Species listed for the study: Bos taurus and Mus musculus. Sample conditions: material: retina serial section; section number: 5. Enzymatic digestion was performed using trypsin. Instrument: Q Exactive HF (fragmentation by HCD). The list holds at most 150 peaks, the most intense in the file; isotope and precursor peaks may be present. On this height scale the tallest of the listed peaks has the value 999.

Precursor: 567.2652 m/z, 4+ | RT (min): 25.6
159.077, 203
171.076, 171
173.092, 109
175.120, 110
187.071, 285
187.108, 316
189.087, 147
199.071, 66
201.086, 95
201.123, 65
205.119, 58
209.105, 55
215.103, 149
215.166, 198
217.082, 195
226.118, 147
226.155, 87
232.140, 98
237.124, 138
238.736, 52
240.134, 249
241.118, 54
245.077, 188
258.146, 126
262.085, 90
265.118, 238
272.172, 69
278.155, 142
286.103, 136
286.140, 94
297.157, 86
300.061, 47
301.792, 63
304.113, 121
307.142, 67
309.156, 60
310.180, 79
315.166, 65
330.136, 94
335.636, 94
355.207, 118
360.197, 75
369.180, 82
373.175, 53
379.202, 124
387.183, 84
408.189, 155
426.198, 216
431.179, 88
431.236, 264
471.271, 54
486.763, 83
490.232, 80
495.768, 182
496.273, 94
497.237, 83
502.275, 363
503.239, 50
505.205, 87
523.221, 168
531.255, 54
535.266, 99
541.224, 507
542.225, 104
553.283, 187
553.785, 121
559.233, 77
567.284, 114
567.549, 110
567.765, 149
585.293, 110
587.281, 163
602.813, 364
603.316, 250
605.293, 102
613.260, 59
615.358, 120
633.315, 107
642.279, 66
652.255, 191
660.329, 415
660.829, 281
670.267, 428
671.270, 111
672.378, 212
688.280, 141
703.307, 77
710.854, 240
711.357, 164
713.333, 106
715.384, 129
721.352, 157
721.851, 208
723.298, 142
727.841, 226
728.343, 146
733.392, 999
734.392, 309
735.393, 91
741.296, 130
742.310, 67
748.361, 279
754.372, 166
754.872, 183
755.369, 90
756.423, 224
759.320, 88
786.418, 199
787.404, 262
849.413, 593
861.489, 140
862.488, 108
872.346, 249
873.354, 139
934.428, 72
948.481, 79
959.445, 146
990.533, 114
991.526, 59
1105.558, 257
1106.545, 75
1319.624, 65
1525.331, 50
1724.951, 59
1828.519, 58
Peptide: EGKEDEASTDVDEKPKETMK
Confidence in the match: 99%
Lower-ranked matches: none in contention
Modifications: none; Bonds covered: 14 of 19; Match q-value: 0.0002; Species: Mus musculus; Measured neutral mass: 2265.032 Da; Residues the ladder does not order: E1-G2, E4-D5, P15-E17, M19-K20
Peak labels: 278.155 [y2], 379.202 [y3], 733.392 [y6], 861.489 [y7], 990.533 [y8], 495.768 [y8^2], 1105.558 [y9], 553.283 [y9^2], 602.813 [y10^2], 660.329 [y11^2], 710.854 [y12^2], 754.372 [y13^2], 187.071 [b2], 315.166 [b3], 559.233 [b5], 688.280 [b6], 759.320 [b7], 490.232 [y4-H2O], 715.384 [y6-H2O], 486.763 [y8-H2O^2], 297.157 [b3-H2O], 426.198 [b4-H2O], 541.224 [b5-H2O], 670.267 [b6-H2O], 335.636 [b6-H2O^2], 741.296 [b7-H2O], 159.077 [a2], 286.103 [internal STD-H2O], 304.113 [internal STD], 373.175 [internal KED], 431.179 [internal TDVD], 496.273 [y8^2 13C], 542.225 [b5-H2O 13C], 553.785 [y9^2 13C], 603.316 [y10^2 13C], 660.829 [y11^2 13C], 671.270 [b6-H2O 13C], 711.357 [y12^2 13C], 734.392 [y6 13C], 735.393 [y6 13C2], 754.872 [y13^2 13C], 755.369 [y13^2 13C2], 862.488 [y7 13C]
Probable second peptide in the scan: AEM[+15.9949]NGLAAQGR, 2+, precursor 567.27. Ions: 175.120 [y1], 201.086 [b2], 232.140 [y2], 360.197 [y3], 431.236 [y4], 502.275 [y5], 615.358 [y6], 672.378 [y7], 703.307 [b7]